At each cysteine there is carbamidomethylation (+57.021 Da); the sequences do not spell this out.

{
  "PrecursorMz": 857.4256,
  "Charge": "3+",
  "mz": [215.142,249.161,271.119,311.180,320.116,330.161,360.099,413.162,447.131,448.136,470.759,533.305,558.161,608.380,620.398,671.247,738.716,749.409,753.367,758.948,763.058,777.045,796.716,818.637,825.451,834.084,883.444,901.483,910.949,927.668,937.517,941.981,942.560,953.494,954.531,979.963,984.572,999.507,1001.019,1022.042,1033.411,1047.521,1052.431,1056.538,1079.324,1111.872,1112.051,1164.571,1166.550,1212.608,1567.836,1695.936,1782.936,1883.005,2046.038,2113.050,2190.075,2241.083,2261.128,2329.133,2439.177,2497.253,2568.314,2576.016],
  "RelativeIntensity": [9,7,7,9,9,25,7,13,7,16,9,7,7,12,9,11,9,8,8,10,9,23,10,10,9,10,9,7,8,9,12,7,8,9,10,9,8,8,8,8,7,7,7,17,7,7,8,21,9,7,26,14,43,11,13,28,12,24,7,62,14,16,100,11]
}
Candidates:
  LESEDDVSQAFLEAVAEEKPHVK (confidence 70%)
Labelled peaks: y5 at 608.38 | y8 +AEE at 937.52 | y14 at 1567.84 | y15 +Q at 1695.94 | y16 +S at 1782.94 | y19^2 +DDV at 1056.54 | y20 +E at 2241.08 | y21^2 +S at 1164.57 | b3 +LES at 330.16 | y16-NH3^2 at 883.44 | y19-H2O^2 at 1047.52 | y20-H2O^2 at 1112.05 | y22-H2O at 2439.18 | b6-H2O at 671.25 | a2 at 215.14

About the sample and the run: The sample comes from Mus musculus. Recorded for this sample: material: sperm from caudal epididymis; time: 8 weeks old; multiplexed genotypes: Tmem232 knockout and wild type. Proteolytic enzyme: trypsin. Source instrument: timsTOF Pro. Fragment m/z values are singly charged equivalents where a charge could be assigned, and as recorded otherwise.